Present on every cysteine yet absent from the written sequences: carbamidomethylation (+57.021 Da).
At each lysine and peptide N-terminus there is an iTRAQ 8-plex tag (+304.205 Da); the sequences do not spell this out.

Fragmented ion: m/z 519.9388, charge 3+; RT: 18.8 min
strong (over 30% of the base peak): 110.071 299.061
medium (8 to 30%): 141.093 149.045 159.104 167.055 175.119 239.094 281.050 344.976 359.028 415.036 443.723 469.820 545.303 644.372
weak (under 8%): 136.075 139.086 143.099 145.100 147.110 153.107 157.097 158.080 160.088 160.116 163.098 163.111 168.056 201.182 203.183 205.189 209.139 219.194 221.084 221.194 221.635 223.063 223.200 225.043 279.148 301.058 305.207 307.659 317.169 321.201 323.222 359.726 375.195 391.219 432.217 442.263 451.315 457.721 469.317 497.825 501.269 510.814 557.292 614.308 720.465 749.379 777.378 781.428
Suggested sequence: HDGYHVIQER
Est. probability: 0.99
PTMs: only the fixed ones
Formula: C61[13C]7H104N21[15N]O20
Calculated monoisotopic mass: 1556.8002 Da
Intensity explained: 26%
Bonds covered: 8 of 9
Source protein: 2Fe-2S ferredoxin-type domain-containing protein (C7M84_017826, A0A3R7P924)
Stretches of unproven order: Q8-E9
Ion assignments:
y1 175.12
y3 432.22
y4 545.30
y5 644.37
y6 781.43
y6^2+ 391.22
y8^2+ 501.27
b1 442.26
b1^2+ 221.64
b2 557.29
b2^2+ 279.15
b3 614.31
b3^2+ 307.66
b4 777.38
b5^2+ 457.72
a4 749.38
immonium H 110.07
immonium Y 136.08
intact tag 305.21

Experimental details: The material is from Penaeus vannamei. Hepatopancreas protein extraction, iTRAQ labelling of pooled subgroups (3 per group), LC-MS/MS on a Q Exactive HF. Recorded for this sample: material: hepatopancreas; treatment: white spot syndrome virus infection; time: 12 h post infection. enzyme=trypsin. The instrument in this experiment was Q Exactive HF.